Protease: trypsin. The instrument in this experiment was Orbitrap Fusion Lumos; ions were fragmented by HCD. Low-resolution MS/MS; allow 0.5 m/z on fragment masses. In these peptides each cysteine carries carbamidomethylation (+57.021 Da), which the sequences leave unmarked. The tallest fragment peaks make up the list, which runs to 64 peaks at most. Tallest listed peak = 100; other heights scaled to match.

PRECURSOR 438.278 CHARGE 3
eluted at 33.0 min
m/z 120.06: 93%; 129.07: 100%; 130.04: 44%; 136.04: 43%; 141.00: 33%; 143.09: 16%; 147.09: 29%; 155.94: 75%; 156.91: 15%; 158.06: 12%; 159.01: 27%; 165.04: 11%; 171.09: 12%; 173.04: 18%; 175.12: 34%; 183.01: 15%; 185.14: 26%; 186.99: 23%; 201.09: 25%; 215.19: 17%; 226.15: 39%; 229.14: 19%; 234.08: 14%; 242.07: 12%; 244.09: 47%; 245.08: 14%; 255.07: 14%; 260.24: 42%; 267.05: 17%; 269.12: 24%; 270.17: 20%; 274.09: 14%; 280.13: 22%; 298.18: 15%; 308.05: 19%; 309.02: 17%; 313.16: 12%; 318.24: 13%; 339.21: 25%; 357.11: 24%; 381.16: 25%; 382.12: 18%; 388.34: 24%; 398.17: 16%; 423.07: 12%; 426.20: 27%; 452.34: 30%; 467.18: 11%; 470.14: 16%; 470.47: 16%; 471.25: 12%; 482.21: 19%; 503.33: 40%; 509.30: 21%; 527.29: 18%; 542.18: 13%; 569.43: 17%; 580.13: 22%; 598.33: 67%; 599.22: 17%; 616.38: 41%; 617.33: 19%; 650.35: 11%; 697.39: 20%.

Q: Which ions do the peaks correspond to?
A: y1 = 147.09, y2 = 260.24, y3 = 388.34, y4 = 503.33, y5 = 616.38, b2 = 226.15, b3 = 313.16, b4 = 426.20, b6 = 598.33, b7 = 697.39, y1-H2O = 129.07, b5-H2O = 509.30, b5 or b10++ = 527.29, b6 isotope = 599.22, y5 isotope = 617.33

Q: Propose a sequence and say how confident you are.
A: KPSLTAVIDKLK
Match probability: 0.99

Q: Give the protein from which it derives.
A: Mediator of RNA polymerase II transcription subunit 1 (MED1, Q15648), residues 1300 to 1311.

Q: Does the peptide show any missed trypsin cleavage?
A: Cleavage was missed after K10, for a total of 1.

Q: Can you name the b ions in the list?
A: b2, b3, b4, b6 and b7.

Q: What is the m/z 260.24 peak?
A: The peak at m/z 260.24 is assigned to y2, which represents the last 2 residues (LK), charge 1+.